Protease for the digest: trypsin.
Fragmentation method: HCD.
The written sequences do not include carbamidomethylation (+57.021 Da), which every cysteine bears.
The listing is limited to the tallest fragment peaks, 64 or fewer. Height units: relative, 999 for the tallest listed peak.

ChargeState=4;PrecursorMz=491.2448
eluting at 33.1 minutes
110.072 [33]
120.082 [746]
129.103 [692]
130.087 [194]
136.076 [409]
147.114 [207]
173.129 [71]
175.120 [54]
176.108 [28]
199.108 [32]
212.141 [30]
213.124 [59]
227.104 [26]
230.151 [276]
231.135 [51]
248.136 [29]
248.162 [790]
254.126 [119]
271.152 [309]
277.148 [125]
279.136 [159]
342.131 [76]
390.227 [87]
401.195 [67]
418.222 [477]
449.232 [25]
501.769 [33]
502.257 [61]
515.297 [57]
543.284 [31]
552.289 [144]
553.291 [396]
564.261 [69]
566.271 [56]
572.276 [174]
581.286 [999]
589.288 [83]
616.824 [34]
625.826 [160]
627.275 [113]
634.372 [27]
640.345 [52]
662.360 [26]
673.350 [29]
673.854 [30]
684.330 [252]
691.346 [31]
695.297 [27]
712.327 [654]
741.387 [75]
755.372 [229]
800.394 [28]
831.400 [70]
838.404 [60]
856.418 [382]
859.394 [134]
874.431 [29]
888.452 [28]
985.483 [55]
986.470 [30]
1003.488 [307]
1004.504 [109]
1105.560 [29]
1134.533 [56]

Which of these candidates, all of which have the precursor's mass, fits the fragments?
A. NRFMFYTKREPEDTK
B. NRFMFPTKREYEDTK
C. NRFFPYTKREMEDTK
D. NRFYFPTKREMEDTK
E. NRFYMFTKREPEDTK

E - NRFYMFTKREPEDTK.

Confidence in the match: 0.99
Fragment annotation: immonium F at 120.082; y1-H2O+ at 129.103; y1-NH3+ at 130.087; immonium Y at 136.076; y1+ at 147.114; int(EP-CO) at 199.108; int(EP) at 227.104; y2-H2O+ at 230.151; y2-NH3+ at 231.135; y2+ at 248.162; b2-NH3+ at 254.126; b2+ at 271.152; int(PED) at 342.131; a3+ at 390.227; b3-NH3+ at 401.195; b3+ at 418.222; y8++ at 501.769; int(TKRE) at 515.297; y9-H2O++ at 543.284; y9++ at 552.289; a4+ at 553.291; b4-NH3+ at 564.261; b13+++ at 572.276; b4+ at 581.286; y5+ at 589.288; y10-H2O++ at 616.824; y10++ at 625.826; a5+ at 684.330; y11++ at 691.346; b5-NH3+ at 695.297; b5+ at 712.327; b12++ at 800.394; a6+ at 831.400; y7-H2O+ at 856.418; b6+ at 859.394; y7+ at 874.431